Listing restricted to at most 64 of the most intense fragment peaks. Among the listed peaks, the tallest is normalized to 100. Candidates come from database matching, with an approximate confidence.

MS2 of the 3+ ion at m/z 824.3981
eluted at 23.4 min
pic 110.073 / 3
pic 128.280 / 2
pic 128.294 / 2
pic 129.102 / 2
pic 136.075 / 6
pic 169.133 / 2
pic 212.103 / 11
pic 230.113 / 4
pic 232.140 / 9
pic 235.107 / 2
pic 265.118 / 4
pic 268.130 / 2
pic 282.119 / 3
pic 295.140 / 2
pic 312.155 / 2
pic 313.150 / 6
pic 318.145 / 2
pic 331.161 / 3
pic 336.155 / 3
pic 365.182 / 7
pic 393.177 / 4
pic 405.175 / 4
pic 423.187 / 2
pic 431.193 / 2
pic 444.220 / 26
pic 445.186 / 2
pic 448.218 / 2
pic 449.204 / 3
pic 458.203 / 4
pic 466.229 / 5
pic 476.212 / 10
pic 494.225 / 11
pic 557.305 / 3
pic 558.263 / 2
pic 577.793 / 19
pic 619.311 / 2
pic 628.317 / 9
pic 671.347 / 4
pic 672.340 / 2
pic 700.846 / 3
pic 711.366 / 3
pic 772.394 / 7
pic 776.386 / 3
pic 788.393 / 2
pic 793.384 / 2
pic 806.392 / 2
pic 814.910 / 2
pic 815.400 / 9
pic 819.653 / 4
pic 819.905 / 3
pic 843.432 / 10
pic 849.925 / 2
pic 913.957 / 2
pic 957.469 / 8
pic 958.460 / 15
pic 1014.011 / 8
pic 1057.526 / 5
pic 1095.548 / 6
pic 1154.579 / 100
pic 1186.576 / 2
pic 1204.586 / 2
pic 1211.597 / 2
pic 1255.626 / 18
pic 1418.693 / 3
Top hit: GSHYLSQLATEAHEESRETVAR (90%)
Formula: C103H163N33O38
Theoretical neutral mass: 2470.1837 Da
Share of listed intensity explained: 12%
Organism: Akkermansia muciniphila
Measured neutral mass: 2470.172 Da
Residues whose order the peaks leave open: G1-S2, T10-R22
Identified fragments:
793.38,y14++
849.93,y15++
913.96,y16++
1014.01,y18++
1095.55,y19++
776.39,y20+++
282.12,b3
445.19,b4
558.26,b5
957.47,b9
557.31,y5-H2O
110.07,immonium H
136.08,immonium Y
Apparently also in the isolation window: ASAYTPVDATNIPDGR [z=2] - b3 230.11, y2 232.14, b4 393.18, y4 444.22, b5 494.23, y6 671.35, y7 772.39, y8 843.43, y9 958.46, y10 1057.53, y11 1154.58, b12 1204.59, y12 1255.63, y13 1418.69

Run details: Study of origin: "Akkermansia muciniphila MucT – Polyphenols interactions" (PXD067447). Sampled organism(s): Akkermansia muciniphila ATCC BAA-835. Sample conditions: strain: MucT (ATCC BAA-835); material: cells; medium: basal medium; treatment: vehicle control; time: 12 h. Digestion enzyme: trypsin. Fragmentation by HCD; spectra measured on Orbitrap Exploris 480.